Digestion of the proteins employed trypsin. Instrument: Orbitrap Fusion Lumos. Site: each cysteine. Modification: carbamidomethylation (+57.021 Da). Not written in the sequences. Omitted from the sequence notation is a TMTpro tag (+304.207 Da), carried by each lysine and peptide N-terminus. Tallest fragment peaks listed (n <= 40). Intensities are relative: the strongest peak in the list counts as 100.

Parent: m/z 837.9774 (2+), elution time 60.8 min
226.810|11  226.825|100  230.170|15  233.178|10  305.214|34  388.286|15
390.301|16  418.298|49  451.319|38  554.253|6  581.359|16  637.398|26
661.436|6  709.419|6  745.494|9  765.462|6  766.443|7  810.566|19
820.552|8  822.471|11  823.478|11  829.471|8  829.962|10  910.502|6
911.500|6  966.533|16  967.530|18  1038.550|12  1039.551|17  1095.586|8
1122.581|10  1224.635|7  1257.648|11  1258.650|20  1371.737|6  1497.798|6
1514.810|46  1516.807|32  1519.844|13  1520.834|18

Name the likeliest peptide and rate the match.
IYQGSGQWK, probability 99%

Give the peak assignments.
305.214 = whole tag | 390.301 = a1 | 418.298 = b1 | 451.319 = y1 | 581.359 = b2 | 637.398 = y2 | 709.419 = b3 | 765.462 = y3 | 766.443 = b4 | 822.471 = y4 | 823.478 = y4 isotope | 829.471 = prec-17^2 | 910.502 = b6 | 911.500 = b6 isotope | 966.533 = y6 | 967.530 = y6 isotope | 1038.550 = b7 | 1224.635 = b8 | 1257.648 = y8

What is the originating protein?
diguanylate cyclase (Bd3766, Q6MGZ9), residues 356 to 364.